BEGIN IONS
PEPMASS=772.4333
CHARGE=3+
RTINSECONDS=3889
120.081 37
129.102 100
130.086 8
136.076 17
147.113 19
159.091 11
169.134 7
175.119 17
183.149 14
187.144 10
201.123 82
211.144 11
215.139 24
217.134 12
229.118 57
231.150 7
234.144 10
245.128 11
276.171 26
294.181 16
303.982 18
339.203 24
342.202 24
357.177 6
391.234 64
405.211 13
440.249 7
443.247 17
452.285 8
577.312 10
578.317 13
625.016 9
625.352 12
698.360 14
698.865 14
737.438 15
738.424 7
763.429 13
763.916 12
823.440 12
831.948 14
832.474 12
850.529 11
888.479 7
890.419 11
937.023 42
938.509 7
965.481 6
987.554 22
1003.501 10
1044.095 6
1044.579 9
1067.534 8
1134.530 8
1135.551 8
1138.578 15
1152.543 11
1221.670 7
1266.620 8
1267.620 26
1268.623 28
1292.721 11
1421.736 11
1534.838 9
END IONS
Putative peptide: DILTPIQIEAAYHLGPHVISK 99%
Modifications: none
Formula: C107H171N27O30
Backbone bonds with an ion: 14 of 20
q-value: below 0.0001
From protein: Integrin alpha-4 (ITGA4, P13612)
Protein positions: 570-590
Peak labels: y1-H2O+ = 129.102, y1-NH3+ = 130.086, Y immonium = 136.076, y1+ = 147.113, a2+ = 201.123, y4-NH3++ = 215.139, b2+ = 229.118, y2+ = 234.144, int. PIQ = 339.203, b3+ = 342.202, int. TPIQ = 440.249, b4+ = 443.247, int. PIQI = 452.285, y7+ = 737.438, b7-H2O+ = 763.429, y15-NH3++ = 823.440, y15++ = 831.948, y8+ = 850.529, y16++ = 888.479, y17++ = 937.023, y9+ = 987.554, y19++ = 1044.095, y11+ = 1221.670, y12+ = 1292.721, y13+ = 1421.736, y14+ = 1534.838

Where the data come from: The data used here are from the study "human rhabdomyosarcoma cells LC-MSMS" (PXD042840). The sample originates from Homo sapiens. Conditions of this sample: run type: blank. The proteins were cleaved with trypsin. These are HCD spectra acquired on Q Exactive HF.